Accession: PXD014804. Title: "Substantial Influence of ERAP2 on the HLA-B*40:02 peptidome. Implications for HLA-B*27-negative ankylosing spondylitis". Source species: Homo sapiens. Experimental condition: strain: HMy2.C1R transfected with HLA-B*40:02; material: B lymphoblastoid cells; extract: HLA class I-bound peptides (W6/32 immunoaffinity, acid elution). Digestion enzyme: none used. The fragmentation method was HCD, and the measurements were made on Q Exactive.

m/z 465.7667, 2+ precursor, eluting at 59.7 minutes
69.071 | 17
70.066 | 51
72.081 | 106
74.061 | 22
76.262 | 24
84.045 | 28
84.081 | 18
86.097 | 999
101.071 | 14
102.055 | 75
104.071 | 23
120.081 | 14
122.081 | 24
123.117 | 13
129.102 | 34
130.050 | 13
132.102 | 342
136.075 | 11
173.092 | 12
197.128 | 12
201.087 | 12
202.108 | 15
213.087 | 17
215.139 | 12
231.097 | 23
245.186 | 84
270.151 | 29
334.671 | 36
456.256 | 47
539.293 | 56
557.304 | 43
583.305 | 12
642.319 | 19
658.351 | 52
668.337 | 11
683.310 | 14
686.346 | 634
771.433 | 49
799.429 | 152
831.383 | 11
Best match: REAVTEIL
Estimated confidence: moderate
Alternative assignments: TPTRTEII (very weak)
Different peptides fit this precursor.
Neutral mass: 929.519 Da
Peak identities for the leading candidate: 132.102 is y1 | 245.186 is y2 | 456.256 is b4 | 557.304 is b5 | 686.346 is b6 | 799.429 is b7 | 539.293 is b5-H2O | 270.151 is b5-H2O^2 | 668.337 is b6-H2O | 334.671 is b6-H2O^2 | 658.351 is a6 | 771.433 is a7 | 173.092 is internal EA-CO | 201.087 is internal EA | 213.087 is internal TE-H2O | 231.097 is internal TE | 72.081 is immonium V | 74.061 is immonium T | 84.045 is immonium E-H2O | 86.097 is immonium L/I | 102.055 is immonium E